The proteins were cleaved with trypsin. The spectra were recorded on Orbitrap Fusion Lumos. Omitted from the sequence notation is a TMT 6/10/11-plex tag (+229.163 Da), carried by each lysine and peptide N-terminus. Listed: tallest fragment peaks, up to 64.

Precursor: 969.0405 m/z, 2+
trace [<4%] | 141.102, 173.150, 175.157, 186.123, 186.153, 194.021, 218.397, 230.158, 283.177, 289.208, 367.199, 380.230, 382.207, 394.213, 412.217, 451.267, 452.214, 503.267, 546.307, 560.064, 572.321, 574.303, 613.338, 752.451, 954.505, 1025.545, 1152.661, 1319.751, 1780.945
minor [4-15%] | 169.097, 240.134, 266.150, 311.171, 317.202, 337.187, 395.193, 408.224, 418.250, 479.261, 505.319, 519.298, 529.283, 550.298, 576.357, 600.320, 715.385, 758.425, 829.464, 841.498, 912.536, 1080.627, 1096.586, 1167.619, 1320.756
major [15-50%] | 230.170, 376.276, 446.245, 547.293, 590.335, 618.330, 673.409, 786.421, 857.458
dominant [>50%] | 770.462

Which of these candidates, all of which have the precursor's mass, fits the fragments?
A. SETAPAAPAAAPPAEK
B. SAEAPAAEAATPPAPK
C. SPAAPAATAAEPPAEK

A, namely SETAPAAPAAAPPAEK. Looking at matched b and y ions, we get 20 for A, 2 for B and 7 for C.

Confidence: 99%
Fragment annotation: {"770.462": "y5", "618.330": "b4", "547.293": "b3", "857.458": "b7", "786.421": "b6", "230.170": "intact tag", "446.245": "b2", "673.409": "y4", "376.276": "y1", "590.335": "a4", "240.134": "internal APA", "841.498": "y6", "1080.627": "y9", "519.298": "a3", "505.319": "y2", "311.171": "internal APAA", "169.097": "internal AP", "418.250": "a2", "1096.586": "b10", "829.464": "a7", "1167.619": "b11", "758.425": "a6", "395.193": "internal PPAE", "317.202": "b1", "408.224": "internal PAAPA", "529.283": "b3-H2O", "600.320": "b4-H2O", "912.536": "y7", "576.357": "y3", "266.150": "internal APP", "479.261": "internal PAAPAA", "715.385": "b5", "337.187": "internal PAAP", "1025.545": "b9", "1319.751": "y12", "289.208": "a1", "141.102": "internal AP-CO", "752.451": "y5-H2O", "954.505": "b8"}